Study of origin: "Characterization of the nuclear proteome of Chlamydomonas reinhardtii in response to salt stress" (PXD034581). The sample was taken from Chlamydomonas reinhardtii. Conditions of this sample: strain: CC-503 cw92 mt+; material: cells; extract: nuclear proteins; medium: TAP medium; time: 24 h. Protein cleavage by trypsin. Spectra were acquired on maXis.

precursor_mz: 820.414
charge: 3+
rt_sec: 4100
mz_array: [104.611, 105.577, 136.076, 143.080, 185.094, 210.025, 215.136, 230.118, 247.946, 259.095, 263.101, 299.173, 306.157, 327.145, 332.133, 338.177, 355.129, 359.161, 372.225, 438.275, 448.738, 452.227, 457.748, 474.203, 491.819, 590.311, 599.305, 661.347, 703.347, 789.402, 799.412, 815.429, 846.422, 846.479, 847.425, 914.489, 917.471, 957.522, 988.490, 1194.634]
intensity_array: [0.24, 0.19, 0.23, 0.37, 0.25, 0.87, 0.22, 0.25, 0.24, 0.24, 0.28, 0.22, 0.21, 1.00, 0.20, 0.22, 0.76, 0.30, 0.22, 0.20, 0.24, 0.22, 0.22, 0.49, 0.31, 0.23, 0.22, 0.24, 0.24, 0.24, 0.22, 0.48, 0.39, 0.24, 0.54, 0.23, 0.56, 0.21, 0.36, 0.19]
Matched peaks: 306.157: y2 +MR, 590.311: y6, 661.347: y7 +A, 789.402: y9 +GA, 846.422: y10 +G, 917.471: y11 +A, 988.490: y12 +A, 815.429: b7, 914.489: b8 +V, 457.748: b8^2, 448.738: b8-H2O^2, 599.305: b12-NH3^2
Call: SRELSELVAASAADAAAGGAAAAAAMR - 0.90
Modifications: none; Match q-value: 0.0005; Source protein: BP28 C-terminal domain-containing protein (CHLRE_12g548000v5, A0A2K3D6D3); Position in protein: 824-850; Precursor neutral mass: 2458.220 Da